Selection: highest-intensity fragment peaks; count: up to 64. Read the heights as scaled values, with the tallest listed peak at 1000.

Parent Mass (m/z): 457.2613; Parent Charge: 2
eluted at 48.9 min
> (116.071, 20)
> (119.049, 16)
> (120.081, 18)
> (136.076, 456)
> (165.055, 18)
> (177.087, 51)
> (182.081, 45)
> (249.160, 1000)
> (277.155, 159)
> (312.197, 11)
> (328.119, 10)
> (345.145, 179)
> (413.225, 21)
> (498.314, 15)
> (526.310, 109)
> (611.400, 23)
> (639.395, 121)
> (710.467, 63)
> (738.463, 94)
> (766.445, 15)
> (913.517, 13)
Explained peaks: y1 = 116.071, y3 = 312.197, y8 = 766.445, p = 913.517, immonium F = 120.081
Plausible peptides:
* FPAGKTPVP 90%
Formula: C44H68N10O11
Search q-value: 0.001
Protein: Vam6/Vps39-like protein (VPS39, Q96JC1)
Protein positions: 641-649
Measured neutral mass: 912.508 Da
Order not fixed by the main ion series: P2-T6, P7-V8

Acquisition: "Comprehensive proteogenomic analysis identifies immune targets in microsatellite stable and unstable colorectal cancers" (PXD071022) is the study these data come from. The sample derives from Homo sapiens. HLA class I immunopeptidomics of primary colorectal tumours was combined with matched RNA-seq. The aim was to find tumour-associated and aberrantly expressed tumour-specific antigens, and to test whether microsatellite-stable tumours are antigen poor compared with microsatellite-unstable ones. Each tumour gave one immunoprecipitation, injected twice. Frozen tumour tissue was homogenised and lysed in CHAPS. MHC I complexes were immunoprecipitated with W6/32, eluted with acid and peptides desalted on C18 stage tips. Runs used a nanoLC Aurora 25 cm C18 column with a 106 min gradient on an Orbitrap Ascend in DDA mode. Sample conditions: material: primary tumor tissue (colon); clinical group: colorectal adenocarcinoma; extract: HLA class I peptides (W6/32 immunoprecipitation). Digestion protocol: none (no protease). Run on Orbitrap Ascend.